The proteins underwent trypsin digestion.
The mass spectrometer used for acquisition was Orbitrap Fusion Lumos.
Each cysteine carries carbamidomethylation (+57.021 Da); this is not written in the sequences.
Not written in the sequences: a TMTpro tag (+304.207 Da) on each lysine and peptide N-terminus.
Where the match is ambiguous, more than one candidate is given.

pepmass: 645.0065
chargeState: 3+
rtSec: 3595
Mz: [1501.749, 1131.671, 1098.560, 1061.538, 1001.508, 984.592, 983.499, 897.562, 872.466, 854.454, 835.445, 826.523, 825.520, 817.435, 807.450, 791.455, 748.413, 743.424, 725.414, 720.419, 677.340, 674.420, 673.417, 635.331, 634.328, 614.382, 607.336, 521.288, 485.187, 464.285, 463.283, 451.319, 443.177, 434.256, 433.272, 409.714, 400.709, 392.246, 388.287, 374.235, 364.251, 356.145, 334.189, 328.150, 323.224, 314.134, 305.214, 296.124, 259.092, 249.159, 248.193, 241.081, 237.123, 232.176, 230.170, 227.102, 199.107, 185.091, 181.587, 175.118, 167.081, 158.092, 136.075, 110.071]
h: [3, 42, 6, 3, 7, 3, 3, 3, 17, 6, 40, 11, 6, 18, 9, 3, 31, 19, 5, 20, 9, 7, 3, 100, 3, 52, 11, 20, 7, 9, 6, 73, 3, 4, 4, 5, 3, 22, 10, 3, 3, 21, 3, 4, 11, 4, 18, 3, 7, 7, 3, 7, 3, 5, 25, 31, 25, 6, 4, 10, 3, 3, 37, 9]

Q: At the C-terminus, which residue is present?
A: Lysine, symbol K.

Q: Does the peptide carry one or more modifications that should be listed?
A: No modification to report.

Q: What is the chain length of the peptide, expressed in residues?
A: Peptide length = 11 residues.

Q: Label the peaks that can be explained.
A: 451.319 y1 +K, 614.382 y2 +Y, 743.424 y3 +E, 872.466 y4 +E, 1001.508 y5 +E, 1098.560 y6 +P, 392.246 b1 +S, 521.288 b2 +E, 635.331 b3 +N, 748.413 b4 +I, 835.445 b5 +S, 1061.538 b7 +PE, 725.414 y3-H2O, 854.454 y4-H2O, 983.499 y5-H2O, 817.435 b5-H2O, 364.251 a1, 607.336 a3, 720.419 a4, 807.450 a5, 167.081 internal SP-H2O, 185.091 internal SP, 199.107 internal PE-CO, 227.102 internal PE, 241.081 internal EE-H2O, 259.092 internal EE, 296.124 internal SPE-H2O, 314.134 internal SPE, 356.145 internal PEE, 443.177 internal SPEE, 485.187 internal PEEE, 136.075 immonium Y, 305.214 tag ion

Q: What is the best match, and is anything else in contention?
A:
1. SENISPEEEYK - very strong